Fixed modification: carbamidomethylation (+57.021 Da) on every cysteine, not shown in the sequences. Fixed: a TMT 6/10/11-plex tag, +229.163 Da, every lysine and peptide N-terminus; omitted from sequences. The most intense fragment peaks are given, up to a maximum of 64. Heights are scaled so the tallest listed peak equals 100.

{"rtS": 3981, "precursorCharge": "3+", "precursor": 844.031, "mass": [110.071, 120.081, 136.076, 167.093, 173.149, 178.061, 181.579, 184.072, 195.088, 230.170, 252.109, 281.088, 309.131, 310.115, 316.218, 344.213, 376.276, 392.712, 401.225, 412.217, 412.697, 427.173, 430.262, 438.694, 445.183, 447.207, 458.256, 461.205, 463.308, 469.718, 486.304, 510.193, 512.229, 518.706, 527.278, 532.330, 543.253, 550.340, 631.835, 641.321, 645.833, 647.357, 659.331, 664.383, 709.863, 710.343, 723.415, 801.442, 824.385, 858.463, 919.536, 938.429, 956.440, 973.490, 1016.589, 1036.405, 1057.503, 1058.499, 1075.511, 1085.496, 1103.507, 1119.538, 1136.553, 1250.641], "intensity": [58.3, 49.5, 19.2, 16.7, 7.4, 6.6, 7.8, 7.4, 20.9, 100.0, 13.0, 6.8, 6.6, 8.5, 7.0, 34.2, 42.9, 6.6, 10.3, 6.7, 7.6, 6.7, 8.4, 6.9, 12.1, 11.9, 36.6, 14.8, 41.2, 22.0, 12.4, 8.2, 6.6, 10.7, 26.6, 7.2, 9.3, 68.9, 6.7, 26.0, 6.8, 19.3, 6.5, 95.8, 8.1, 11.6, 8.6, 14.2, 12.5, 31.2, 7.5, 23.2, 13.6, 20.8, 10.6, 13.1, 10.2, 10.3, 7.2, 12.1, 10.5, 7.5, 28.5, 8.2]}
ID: NNS(ph)NS(ph)NNFIYDGHNSSK - 90%; NNSNS(ph)NNFIY(ph)DGHNSSK - 5%
Same sequence; the site is what is uncertain.
Modified residues: phosphorylation on S3 and phosphorylation on S5; Calculated monoisotopic mass: 2529.0729 Da; Intensity explained: 70%; Cleavages seen: 10 of 16; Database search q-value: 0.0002; Protein: non-specific serine/threonine protein kinase (PF3D7_0302100, O77306); Protein's organism: Plasmodium falciparum; Precursor neutral mass: 2529.071 Da; Residues the ladder does not order: S3-I9
Fragment annotation (top candidate): 110.071 = immonium H, 120.081 = immonium F, 136.076 = immonium Y, 167.093 = int GH-28, 195.088 = int GH, 230.170 = cleaved tag, 252.109 = int HN, 309.131 = int GHN, 310.115 = int DGH, 316.218 = a1, 344.213 = b1, 376.276 = y1, 392.712 = y5-17^2, 401.225 = y5^2, 430.262 = a2, 458.256 = b2, 463.308 = y2, 527.278 = b3-98, 532.330 = y3-18, 550.340 = y3, 641.321 = b4-98, 647.357 = y4-17, 664.383 = y4, 801.442 = y5, 858.463 = y6, 973.490 = y7, 1036.405 = b7-98, 1136.553 = y8

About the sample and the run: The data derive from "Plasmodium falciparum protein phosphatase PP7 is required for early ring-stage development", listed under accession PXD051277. The sample was taken from Plasmodium falciparum 3D7. Recorded for this sample: strain: 3D7 DiCre PP7-HA:loxP; material: schizonts (saponin-lysed parasite pellet); medium: RPMI 1640 with Albumax II in human erythrocytes; extract: SMOAC phosphopeptide enrichment, basic reversed-phase fractionation; tmt channels: vehicle (DMSO) vs rapamycin-induced PP7 disruption, 5 each; fraction: fraction 4. Proteolysis was carried out with trypsin. Acquisition: HCD on Orbitrap Eclipse.